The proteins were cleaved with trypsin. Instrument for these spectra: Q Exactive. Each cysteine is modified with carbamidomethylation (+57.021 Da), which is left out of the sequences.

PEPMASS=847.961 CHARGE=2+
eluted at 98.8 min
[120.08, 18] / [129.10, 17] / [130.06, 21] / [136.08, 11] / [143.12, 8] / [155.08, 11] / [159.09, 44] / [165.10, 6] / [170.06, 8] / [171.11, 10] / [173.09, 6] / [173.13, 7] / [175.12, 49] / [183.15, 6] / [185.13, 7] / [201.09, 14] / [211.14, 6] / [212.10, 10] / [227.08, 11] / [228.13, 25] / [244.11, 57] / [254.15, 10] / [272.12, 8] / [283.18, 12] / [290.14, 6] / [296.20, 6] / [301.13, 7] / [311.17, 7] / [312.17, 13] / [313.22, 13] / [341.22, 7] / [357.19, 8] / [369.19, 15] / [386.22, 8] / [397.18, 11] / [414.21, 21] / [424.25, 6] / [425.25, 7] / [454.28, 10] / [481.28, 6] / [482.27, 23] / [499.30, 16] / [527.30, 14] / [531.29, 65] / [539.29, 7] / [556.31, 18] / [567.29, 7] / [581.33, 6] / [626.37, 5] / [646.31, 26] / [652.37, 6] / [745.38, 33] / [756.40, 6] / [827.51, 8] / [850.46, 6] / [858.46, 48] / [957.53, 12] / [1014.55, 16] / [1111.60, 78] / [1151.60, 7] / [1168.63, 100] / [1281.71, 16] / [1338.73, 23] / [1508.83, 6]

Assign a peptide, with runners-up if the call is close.
WGLGLGPGVLVDLQDR
Match probability: 0.99

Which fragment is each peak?
y(1): 175.12
y(2): 290.14
y(4): 531.29
y(5): 646.31
y(6): 745.38
y(7): 858.46
y(8): 957.53
y(9): 1014.55
y(10): 1111.60
y(10)^2: 556.31
y(11): 1168.63
y(12): 1281.71
y(13): 1338.73
y(15): 1508.83
b(2): 244.11
b(3): 357.19
b(4): 414.21
b(5): 527.30
y(11)-NH3: 1151.60
a(4): 386.22
a(5): 499.30
int. GL-CO: 143.12
int. GP: 155.08
int. GL: 171.11
int. GPG: 212.10
int. GLG: 228.13
int. PGV: 254.15
int. GPGV: 311.17
int. GLGL: 341.22
int. PGVLVD: 581.33
imm(W): 159.09

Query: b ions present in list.
b2, b3, b4 and b5.

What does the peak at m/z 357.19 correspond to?
At m/z 357.19 the ion is b(3), which denotes the first 3 residues (WGL), charge 1+.

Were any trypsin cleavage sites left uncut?
None were missed.